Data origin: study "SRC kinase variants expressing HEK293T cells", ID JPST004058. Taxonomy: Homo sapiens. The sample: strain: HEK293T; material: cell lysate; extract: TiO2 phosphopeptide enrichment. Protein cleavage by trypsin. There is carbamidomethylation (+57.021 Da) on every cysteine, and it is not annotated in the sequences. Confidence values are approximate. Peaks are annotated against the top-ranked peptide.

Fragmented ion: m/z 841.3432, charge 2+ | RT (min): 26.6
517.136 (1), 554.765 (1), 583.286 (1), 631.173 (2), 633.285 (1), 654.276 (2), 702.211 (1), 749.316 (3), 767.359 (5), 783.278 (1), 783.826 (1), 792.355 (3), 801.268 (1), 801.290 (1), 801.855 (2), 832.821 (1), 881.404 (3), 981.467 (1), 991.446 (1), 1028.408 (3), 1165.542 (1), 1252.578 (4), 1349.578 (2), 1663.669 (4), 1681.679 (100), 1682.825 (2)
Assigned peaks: 654.276 y4, 767.359 y5 +L, 881.404 y6 +N, 554.765 y9^2 +GAV, 1165.542 y10 +G, 583.286 y10^2, 1252.578 y11 +S, 783.826 y13^2 +AY(ph), 517.136 b4, 631.173 b6 +GG, 702.211 b7 +A, 801.290 b8 +V, 1028.408 b10 +NL, 783.278 b8-H2O, 792.355 precursor-H3PO4^2, 832.821 precursor-NH3^2, 1681.679 precursor
Top candidate: DAY(ph)SGGAVNLY(ph)HVR (very high)
Calculated mass: 1680.6699 Da
Protein: Proteasome subunit beta type-5 (PSMB5, P28074)
Location: 226-239
Organism: Homo sapiens
Neutral mass: 1680.672 Da